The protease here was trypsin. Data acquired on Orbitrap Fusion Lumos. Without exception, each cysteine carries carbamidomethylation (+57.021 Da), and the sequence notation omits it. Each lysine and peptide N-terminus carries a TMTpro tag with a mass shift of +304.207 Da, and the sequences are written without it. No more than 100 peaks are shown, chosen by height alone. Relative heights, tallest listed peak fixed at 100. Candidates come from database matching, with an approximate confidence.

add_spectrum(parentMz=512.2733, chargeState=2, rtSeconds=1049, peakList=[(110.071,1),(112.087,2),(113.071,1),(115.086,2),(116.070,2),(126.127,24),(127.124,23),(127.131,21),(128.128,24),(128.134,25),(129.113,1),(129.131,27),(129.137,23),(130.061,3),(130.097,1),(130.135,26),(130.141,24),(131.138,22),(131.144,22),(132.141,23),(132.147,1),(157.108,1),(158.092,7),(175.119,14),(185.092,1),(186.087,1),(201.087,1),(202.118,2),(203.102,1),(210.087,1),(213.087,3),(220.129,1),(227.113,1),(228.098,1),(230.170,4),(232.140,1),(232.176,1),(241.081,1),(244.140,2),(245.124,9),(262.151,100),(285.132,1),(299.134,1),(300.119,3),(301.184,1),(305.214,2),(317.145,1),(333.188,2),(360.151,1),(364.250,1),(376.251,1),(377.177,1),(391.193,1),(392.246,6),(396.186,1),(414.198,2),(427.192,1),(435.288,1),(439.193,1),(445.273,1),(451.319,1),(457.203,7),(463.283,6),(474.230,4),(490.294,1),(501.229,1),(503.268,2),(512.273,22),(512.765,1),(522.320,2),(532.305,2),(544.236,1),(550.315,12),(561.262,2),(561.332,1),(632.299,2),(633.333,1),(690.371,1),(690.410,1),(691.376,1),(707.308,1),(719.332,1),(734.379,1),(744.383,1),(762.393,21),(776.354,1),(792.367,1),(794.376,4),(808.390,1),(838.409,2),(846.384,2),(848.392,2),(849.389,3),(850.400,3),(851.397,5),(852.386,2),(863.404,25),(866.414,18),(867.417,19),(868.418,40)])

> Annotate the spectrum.
175.12 → y1
262.15 → y2
377.18 → y3
474.23 → y4
561.26 → y5
632.30 → y6
392.25 → b1
463.28 → b2
550.32 → b3
762.39 → b5
157.11 → y1-H2O
158.09 → y1-NH3
244.14 → y2-H2O
245.12 → y2-NH3
360.15 → y3-NH3
457.20 → y4-NH3
544.24 → y5-NH3
445.27 → b2-H2O
532.31 → b3-H2O
744.38 → b5-H2O
364.25 → a1
435.29 → a2
522.32 → a3
503.27 → precursor-H2O²⁺
512.27 → precursor²⁺
185.09 → internal-SP
213.09 → internal-PD
300.12 → internal-SPD
112.09 → imm(R-NH3)
129.11 → imm(R)
305.21 → cleaved tag
126.13 → tag reporter
127.12 → tag reporter
127.13 → tag reporter
128.13 → tag reporter
128.13 → tag reporter
129.13 → tag reporter
129.14 → tag reporter
130.14 → tag reporter
130.14 → tag reporter
131.14 → tag reporter
131.14 → tag reporter
132.14 → tag reporter
132.15 → tag reporter

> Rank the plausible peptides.
#1 SASPDSR, probability 98%

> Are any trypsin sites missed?
Missed sites: 0.